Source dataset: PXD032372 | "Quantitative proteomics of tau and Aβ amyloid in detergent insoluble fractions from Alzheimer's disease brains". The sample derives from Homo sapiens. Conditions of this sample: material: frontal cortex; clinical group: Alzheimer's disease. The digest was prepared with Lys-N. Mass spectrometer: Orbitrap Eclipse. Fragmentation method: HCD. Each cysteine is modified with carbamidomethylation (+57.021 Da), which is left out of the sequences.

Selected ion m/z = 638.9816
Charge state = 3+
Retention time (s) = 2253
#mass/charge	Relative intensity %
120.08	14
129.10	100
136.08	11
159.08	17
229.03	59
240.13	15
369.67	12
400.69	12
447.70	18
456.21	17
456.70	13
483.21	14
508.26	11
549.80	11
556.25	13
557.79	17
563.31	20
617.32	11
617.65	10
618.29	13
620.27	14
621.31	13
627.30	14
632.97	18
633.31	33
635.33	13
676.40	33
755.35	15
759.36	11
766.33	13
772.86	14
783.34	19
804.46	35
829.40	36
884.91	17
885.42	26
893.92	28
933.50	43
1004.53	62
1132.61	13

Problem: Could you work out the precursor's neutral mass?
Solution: A neutral mass of 1913.923 Da follows from (m/z − 1.00728) × 3.

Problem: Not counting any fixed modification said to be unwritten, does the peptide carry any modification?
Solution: No.

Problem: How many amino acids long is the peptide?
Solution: Length: 16 residues.

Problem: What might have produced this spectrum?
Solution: KEICDHQAEQLSRTSL - 99%

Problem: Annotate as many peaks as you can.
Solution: 240.13 -> b2-18, 447.70 -> b7-17^2, 456.21 -> b7^2, 483.21 -> b8-17^2, 556.25 -> b9^2, 557.79 -> y10-18^2, 563.31 -> y5, 620.27 -> b10^2, 632.97 -> precursor-18^3, 633.31 -> precursor-17^3, 635.33 -> y11^2, 676.40 -> y6, 755.35 -> a6, 766.33 -> b6-17, 772.86 -> y13^2, 783.34 -> b6, 804.46 -> y7, 829.40 -> y14^2, 884.91 -> y15-18^2, 885.42 -> y15-17^2, 893.92 -> y15^2, 933.50 -> y8, 1004.53 -> y9, 1132.61 -> y10